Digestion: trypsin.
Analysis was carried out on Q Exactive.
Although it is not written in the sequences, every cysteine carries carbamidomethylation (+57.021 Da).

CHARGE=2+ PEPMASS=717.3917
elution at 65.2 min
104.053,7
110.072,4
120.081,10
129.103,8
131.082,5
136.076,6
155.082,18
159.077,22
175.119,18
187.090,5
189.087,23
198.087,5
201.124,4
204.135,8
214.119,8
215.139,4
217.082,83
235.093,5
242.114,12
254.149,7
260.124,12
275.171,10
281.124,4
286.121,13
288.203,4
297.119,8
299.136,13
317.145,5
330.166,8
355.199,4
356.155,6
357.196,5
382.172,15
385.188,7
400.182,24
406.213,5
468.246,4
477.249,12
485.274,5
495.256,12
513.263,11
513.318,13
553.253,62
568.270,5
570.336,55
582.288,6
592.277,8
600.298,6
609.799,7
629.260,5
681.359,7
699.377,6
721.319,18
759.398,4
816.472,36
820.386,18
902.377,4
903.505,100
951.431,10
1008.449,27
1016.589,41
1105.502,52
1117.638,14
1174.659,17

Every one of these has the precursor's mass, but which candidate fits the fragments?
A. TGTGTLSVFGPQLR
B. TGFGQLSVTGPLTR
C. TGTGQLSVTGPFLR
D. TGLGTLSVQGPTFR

Candidate A.

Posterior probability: 99%
Interpreted peaks:
| m/z | ion |
|---|---|
| 120.081 | imm. F |
| 131.082 | a2 |
| 155.082 | int GP |
| 159.077 | b2 |
| 175.119 | y1 |
| 201.124 | int LS |
| 215.139 | int TL |
| 242.114 | b3-H2O |
| 260.124 | b3 |
| 288.203 | y2 |
| 299.136 | b4-H2O |
| 317.145 | b4 |
| 400.182 | b5-H2O |
| 513.263 | b6-H2O |
| 513.318 | y4 |
| 570.336 | y5 |
| 600.298 | b7-H2O |
| 816.472 | y7 |
| 903.505 | y8 |
| 1016.589 | y9 |
| 1117.638 | y10 |
| 1174.659 | y11 |
Likely also present: SELPGMVEDAMAGK, charge 2, m/z 717.84; its peaks: y2 204.135, b2 217.082, y3 275.171, b3 330.166, y4 406.213, y5 477.249, y6 592.277, y7 721.319, y8 820.386, y9 951.431, y10 1008.449, y11 1105.502